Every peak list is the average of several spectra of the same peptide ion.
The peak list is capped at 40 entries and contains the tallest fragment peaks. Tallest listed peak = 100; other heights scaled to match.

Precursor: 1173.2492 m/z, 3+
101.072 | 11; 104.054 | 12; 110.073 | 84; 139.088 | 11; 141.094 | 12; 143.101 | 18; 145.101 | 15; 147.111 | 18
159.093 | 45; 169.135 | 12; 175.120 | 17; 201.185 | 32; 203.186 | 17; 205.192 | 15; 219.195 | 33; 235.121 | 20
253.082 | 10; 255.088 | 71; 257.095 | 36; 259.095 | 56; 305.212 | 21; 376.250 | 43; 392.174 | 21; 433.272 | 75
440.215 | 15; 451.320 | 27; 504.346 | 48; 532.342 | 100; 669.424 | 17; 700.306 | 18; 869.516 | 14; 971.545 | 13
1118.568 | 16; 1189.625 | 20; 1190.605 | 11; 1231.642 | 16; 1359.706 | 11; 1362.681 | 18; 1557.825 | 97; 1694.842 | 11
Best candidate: [+304.2054]-AGVPVQDMEMWQFHPTGIAGAGVLVTEGC[+57.0215]R
Confidence in the match: fairly confident, 90%
Explained intensity: 63%; Cleavages seen: 13 of 29; Protein match: Succinate dehydrogenase flavoprotein subunit (sdhA, P0AC41); Position in protein: 229-258; Organism: Escherichia coli
Assignments: 532.342 (b3) | 1557.825 (y16) | 110.073 (immonium H) | 433.272 (b2) | 504.346 (a3) | 159.093 (immonium W) | 376.250 (b1) | 392.174 (y3) | 305.212 (tag ion) | 235.121 (internal HP) | 1189.625 (y12) | 700.306 (internal PVQDME) | 1362.681 (b10) | 175.120 (y1) | 1118.568 (y11) | 1231.642 (b9) | 440.215 (internal PVQD) | 971.545 (b7) | 104.054 (immonium M) | 101.072 (immonium Q) | 1359.706 (y14) | 1694.842 (y17)

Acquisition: Organism of origin: Escherichia coli. Ion dissociation was performed by HCD.